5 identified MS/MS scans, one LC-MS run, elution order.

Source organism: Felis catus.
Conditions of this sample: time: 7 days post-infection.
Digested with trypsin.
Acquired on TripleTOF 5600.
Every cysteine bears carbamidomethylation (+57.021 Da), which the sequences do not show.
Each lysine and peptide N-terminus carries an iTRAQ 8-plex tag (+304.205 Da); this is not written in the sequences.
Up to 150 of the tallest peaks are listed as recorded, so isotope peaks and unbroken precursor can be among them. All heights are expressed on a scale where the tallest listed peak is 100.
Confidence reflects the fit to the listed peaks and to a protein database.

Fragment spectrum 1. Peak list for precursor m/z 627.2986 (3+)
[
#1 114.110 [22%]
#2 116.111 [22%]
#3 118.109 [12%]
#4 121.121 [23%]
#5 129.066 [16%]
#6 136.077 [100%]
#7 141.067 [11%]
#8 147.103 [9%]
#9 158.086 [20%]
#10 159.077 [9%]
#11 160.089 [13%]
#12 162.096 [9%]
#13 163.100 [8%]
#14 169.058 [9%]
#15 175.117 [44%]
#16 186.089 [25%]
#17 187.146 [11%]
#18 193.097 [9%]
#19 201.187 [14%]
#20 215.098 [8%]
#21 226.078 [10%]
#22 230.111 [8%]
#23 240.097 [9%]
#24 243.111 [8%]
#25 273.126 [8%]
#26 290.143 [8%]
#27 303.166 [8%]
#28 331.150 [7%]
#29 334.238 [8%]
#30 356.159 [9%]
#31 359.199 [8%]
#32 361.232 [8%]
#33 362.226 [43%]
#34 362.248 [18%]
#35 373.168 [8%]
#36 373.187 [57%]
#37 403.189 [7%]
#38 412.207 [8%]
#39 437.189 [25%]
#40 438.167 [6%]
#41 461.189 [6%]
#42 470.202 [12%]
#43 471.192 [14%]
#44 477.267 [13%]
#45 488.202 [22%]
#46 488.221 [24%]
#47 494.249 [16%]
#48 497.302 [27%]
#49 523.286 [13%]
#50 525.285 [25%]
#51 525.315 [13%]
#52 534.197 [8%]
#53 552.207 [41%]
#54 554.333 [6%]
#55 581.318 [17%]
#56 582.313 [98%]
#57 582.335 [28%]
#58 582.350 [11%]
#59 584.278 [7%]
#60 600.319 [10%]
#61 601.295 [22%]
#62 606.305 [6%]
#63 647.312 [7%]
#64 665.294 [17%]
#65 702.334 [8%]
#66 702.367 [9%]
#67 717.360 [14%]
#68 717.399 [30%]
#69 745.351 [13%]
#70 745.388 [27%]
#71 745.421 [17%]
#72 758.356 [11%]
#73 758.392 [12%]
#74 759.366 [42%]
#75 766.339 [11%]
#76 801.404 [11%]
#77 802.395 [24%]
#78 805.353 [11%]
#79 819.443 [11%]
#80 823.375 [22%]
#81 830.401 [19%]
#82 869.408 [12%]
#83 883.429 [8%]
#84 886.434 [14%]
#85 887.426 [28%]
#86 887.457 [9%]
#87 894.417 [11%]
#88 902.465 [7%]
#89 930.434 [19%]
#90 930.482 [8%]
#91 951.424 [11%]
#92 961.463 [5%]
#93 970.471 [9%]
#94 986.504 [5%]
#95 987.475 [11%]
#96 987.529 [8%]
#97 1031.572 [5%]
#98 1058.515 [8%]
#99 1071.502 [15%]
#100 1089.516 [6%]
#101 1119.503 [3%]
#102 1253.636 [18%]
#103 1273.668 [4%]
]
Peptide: GYGYGQGAGTLNM[Oxidation]DR (99%)
Calculated mass: 1878.8837 Da
Precursor mass error: -5.2 ppm
Share of listed intensity explained: 21%
Taxon: Felis catus
Identified fragments:
175.117 → y1
290.143 → y2
582.313 → b3
802.395 → b5
987.475 → b7
1058.515 → b8
534.197 → y4-NH3
886.434 → y9-CH4SO
1071.502 → y11-CH4SO
334.238 → a1
497.302 → a2
230.111 → internal-AGT
114.110 → reporter ion
116.111 → reporter ion
118.109 → reporter ion
121.121 → reporter ion

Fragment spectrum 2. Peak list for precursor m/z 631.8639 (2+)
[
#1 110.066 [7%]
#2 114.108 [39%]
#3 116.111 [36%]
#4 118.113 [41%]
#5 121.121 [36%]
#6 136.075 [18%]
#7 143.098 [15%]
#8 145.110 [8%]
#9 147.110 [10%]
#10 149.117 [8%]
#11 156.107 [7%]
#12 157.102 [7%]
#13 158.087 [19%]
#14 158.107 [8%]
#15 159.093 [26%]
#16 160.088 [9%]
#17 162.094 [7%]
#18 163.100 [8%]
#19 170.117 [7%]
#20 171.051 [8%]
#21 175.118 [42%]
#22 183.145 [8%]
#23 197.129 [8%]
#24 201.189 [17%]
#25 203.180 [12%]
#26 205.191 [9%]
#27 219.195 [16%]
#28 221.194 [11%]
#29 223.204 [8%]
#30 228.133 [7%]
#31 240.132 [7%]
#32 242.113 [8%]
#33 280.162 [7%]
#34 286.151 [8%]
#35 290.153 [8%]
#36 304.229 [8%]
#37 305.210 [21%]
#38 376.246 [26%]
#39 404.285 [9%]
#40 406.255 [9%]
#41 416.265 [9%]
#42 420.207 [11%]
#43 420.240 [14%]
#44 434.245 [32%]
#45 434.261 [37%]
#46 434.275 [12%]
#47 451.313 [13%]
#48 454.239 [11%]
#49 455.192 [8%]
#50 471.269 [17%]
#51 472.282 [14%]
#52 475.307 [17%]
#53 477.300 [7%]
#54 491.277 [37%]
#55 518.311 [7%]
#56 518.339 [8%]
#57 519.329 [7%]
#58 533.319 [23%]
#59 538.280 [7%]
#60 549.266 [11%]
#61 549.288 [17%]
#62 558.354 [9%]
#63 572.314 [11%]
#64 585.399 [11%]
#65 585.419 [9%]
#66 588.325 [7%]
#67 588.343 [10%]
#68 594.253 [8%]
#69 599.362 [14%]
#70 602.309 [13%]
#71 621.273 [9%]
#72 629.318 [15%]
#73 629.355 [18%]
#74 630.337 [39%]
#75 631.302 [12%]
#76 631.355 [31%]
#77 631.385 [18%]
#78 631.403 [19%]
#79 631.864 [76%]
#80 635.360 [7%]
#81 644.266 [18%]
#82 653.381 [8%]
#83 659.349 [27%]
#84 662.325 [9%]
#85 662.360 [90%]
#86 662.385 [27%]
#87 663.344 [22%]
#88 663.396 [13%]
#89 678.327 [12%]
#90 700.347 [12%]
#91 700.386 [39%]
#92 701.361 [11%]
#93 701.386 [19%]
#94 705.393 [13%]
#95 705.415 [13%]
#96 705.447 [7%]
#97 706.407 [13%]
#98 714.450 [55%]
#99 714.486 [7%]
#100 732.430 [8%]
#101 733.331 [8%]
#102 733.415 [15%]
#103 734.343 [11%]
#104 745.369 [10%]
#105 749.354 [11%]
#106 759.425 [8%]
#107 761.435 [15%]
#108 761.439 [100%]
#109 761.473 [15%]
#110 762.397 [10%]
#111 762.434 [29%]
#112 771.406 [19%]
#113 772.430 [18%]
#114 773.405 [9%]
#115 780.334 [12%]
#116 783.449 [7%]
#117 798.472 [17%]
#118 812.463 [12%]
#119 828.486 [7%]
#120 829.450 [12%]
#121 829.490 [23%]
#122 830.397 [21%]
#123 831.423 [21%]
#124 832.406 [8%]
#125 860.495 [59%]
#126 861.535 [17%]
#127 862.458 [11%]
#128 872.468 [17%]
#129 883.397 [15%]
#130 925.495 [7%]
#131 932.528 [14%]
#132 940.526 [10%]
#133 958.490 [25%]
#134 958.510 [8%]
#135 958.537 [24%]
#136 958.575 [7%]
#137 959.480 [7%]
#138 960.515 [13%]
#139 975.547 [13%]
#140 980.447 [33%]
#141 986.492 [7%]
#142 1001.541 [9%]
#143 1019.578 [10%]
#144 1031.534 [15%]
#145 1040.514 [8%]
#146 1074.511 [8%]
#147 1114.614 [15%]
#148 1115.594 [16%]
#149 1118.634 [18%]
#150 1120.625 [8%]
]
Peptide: EDEALLIR (90%)
Calculated mass: 1261.7185 Da
Precursor mass error: -4.1 ppm
Share of listed intensity explained: 16%
Identified fragments:
175.118 → y1
585.399 → y5
714.450 → y6
829.490 → y7
434.261 → b1
549.288 → b2
678.327 → b3
749.354 → b4
862.458 → b5
975.547 → b6
812.463 → y7-NH3
406.255 → a1
114.108 → reporter ion
116.111 → reporter ion
118.113 → reporter ion
121.121 → reporter ion

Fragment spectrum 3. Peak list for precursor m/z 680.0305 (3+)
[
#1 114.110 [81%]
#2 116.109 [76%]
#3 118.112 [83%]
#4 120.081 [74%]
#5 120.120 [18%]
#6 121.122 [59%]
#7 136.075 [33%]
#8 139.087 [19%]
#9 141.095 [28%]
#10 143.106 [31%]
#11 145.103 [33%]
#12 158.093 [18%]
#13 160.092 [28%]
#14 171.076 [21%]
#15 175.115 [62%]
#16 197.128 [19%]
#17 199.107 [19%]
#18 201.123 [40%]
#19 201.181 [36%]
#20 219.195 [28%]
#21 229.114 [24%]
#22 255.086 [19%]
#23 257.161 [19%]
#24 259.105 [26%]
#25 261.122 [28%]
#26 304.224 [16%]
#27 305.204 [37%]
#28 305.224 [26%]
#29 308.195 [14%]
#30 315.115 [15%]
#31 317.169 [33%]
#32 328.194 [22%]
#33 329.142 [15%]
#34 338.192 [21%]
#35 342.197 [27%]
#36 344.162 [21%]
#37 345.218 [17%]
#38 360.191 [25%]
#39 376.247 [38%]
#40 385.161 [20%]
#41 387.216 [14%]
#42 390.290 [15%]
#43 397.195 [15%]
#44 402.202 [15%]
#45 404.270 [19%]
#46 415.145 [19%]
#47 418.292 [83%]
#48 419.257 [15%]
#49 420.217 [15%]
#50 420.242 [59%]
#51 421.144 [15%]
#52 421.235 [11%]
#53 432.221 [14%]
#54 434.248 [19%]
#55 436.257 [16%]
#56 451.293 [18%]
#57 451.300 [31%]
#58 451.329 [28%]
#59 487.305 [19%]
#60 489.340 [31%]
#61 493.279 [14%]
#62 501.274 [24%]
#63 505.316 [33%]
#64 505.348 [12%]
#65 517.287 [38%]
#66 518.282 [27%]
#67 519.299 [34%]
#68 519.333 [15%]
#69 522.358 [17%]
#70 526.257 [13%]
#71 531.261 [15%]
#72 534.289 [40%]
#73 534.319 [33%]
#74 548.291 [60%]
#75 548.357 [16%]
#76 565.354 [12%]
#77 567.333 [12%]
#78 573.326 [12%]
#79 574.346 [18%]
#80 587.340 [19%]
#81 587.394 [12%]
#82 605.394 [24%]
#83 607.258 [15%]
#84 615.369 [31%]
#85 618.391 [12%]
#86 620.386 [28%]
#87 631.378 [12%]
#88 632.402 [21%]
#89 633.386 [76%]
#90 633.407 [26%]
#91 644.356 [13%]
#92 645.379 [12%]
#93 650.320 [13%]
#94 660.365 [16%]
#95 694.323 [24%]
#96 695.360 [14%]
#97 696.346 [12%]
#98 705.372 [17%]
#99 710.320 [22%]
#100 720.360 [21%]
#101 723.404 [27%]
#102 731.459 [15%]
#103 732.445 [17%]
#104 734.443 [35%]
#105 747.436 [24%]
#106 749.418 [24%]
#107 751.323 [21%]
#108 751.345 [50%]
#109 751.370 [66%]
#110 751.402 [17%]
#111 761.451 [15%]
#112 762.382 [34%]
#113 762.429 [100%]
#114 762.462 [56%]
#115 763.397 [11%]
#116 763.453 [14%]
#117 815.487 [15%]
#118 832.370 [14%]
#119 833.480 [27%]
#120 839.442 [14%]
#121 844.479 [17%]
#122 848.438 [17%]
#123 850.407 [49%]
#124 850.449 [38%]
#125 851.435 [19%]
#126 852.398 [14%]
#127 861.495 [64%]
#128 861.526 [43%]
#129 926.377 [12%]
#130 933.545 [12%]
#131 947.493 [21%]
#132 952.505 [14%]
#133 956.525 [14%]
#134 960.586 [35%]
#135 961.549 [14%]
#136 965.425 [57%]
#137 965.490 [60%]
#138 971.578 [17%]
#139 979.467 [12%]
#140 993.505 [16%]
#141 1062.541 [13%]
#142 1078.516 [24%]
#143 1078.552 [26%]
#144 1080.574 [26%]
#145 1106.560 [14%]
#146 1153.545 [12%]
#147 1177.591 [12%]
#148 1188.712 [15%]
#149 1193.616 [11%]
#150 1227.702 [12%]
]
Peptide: LSQEVVLDVGCPYVR (99%)
Calculated mass: 2037.0872 Da
Precursor mass error: -8.6 ppm
Share of listed intensity explained: 31%
Taxon: Felis catus
Identified fragments:
175.115 → y1
534.289 → y4
694.323 → y5
751.345 → y6
850.407 → y7
965.425 → y8
1078.552 → y9
1177.591 → y10
418.292 → b1
505.316 → b2
633.386 → b3
762.429 → b4
861.495 → b5
158.093 → y1-NH3
257.161 → y2-NH3
420.217 → y3-NH3
517.287 → y4-NH3
531.261 → y9-NH3²⁺
615.369 → b3-H2O
844.479 → b5-NH3
605.394 → a3
360.191 → internal-PYV
136.075 → imm(Y)
114.110 → reporter ion
116.109 → reporter ion
118.112 → reporter ion
120.120 → reporter ion
121.122 → reporter ion

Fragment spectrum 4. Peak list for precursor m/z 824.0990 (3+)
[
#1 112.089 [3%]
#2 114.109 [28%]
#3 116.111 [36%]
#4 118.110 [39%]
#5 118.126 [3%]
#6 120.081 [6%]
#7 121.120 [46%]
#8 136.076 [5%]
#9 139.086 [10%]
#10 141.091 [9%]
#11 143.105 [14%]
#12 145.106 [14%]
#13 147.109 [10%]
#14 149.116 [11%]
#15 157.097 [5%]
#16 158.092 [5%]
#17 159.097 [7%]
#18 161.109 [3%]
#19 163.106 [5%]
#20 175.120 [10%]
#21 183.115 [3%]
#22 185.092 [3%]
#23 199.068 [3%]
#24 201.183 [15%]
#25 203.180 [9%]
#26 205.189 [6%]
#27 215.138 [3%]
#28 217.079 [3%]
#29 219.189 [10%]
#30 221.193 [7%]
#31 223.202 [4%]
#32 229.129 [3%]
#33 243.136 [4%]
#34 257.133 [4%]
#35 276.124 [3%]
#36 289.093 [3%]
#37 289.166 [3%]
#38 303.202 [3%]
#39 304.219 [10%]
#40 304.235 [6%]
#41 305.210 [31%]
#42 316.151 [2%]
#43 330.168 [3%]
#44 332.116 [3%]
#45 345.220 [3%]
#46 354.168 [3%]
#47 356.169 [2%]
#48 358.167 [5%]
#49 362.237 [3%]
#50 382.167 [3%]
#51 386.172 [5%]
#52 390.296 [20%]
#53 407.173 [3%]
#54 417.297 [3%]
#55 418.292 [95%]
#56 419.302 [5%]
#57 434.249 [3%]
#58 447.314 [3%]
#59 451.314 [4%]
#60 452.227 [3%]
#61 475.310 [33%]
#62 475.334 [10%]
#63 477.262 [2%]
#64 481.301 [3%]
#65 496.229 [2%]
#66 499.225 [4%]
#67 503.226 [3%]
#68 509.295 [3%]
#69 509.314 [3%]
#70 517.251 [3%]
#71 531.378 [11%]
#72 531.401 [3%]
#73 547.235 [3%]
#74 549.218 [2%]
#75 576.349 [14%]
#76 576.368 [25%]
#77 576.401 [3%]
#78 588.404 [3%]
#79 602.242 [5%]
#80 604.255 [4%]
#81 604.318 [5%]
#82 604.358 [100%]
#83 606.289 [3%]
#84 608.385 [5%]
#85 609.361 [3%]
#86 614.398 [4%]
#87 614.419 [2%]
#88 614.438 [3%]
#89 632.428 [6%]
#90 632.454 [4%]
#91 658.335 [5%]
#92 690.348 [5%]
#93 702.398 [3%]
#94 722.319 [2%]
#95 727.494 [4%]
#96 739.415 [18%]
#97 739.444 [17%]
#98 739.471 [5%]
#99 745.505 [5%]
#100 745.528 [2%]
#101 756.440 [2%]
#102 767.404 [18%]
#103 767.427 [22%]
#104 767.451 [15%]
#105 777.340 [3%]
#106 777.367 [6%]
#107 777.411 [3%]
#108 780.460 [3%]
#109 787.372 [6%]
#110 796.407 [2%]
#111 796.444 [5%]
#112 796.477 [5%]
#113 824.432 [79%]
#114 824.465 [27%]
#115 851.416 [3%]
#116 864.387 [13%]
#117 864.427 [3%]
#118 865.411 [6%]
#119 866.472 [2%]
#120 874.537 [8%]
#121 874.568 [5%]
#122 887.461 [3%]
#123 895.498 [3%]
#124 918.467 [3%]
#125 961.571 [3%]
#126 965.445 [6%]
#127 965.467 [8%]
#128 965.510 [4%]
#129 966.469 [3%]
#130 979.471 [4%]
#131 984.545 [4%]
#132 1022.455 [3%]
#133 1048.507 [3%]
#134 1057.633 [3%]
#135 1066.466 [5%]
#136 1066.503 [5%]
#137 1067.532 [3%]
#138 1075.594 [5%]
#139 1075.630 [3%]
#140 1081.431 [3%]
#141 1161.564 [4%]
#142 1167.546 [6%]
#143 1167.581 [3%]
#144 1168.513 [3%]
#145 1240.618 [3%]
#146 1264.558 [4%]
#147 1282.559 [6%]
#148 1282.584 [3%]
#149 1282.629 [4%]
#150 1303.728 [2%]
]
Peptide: ILTLESNLDTTTSSCQINR (99%)
Calculated mass: 2469.2688 Da
Precursor mass error: +2.6 ppm
Share of listed intensity explained: 33%
Taxon: Felis catus
Identified fragments:
175.120 → y1
289.166 → y2
690.348 → y5
777.367 → y6
864.387 → y7
965.445 → y8
1066.503 → y9
1167.546 → y10
1282.559 → y11
418.292 → b1
531.378 → b2
632.428 → b3
745.505 → b4
874.568 → b5
961.571 → b6
1075.630 → b7
1303.728 → b9
158.092 → y1-NH3
1264.558 → y11-H2O
614.419 → b3-H2O
727.494 → b4-H2O
1057.633 → b7-H2O
390.296 → a1
330.168 → internal-LES
305.210 → tag ion
114.109 → reporter ion
116.111 → reporter ion
118.110 → reporter ion
121.120 → reporter ion

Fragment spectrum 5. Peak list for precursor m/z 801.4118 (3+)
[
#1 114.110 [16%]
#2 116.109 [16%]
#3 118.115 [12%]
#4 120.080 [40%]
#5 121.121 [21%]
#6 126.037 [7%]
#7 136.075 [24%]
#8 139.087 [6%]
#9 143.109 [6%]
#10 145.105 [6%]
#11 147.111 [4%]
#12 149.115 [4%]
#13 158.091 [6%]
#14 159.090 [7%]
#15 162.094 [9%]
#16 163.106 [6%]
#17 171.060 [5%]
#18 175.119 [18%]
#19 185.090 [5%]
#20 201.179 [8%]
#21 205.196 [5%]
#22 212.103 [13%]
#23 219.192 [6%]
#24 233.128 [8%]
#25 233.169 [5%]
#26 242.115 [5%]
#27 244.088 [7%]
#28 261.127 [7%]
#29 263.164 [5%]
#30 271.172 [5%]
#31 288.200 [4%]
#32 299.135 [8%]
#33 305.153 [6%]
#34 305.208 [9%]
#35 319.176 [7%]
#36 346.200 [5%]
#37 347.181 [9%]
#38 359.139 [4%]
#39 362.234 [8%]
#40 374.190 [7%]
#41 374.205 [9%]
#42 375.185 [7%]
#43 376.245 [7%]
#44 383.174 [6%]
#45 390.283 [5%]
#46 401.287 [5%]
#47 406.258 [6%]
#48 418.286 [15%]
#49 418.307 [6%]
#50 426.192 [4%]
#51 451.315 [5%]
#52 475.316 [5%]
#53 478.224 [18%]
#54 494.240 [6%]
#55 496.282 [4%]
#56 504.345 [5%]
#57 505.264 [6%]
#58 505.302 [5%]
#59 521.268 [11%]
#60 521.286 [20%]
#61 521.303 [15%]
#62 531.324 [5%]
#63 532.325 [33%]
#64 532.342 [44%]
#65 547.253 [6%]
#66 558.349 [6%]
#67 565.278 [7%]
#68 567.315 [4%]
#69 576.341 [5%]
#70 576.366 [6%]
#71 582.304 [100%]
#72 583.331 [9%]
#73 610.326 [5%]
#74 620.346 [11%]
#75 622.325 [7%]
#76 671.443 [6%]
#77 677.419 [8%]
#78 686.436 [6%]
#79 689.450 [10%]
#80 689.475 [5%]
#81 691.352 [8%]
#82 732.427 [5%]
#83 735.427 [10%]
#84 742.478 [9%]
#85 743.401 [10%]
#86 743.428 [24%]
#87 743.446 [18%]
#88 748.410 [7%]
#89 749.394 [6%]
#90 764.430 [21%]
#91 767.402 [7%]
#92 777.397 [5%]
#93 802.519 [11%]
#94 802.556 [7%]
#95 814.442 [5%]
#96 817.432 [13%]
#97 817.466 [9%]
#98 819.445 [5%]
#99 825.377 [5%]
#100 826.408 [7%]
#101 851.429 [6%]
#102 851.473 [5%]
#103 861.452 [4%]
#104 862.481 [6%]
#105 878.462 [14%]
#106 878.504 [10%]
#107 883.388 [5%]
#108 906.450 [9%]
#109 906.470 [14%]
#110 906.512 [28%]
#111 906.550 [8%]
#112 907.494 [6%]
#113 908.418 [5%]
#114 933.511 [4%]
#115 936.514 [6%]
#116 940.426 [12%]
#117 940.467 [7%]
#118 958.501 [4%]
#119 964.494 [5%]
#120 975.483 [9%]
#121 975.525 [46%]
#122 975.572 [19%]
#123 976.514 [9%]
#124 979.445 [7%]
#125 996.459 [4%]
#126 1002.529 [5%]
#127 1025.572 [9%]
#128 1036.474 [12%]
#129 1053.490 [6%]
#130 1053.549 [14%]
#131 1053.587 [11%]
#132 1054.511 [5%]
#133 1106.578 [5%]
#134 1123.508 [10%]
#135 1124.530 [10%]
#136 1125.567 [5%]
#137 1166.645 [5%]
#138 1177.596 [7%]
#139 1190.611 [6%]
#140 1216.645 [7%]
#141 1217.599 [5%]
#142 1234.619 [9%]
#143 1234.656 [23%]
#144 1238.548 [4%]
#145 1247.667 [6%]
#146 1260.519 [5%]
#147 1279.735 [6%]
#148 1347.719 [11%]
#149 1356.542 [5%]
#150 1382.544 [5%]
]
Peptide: GLTLLFASGDSGAGCWSVSGR (90%)
Calculated mass: 2401.2003 Da
Precursor mass error: +5.5 ppm
Share of listed intensity explained: 14%
Taxon: Felis catus
Identified fragments:
175.119 → y1
319.176 → y3
505.264 → y5
691.352 → y6
426.192 → y7²⁺
908.418 → y8
979.445 → y9
1036.474 → y10
1123.508 → y11
362.234 → b1
475.316 → b2
576.366 → b3
689.450 → b4
1279.735 → b10
158.091 → y1-NH3
558.349 → b3-H2O
671.443 → b4-H2O
159.090 → imm(W)
114.110 → reporter ion
116.109 → reporter ion
118.115 → reporter ion
121.121 → reporter ion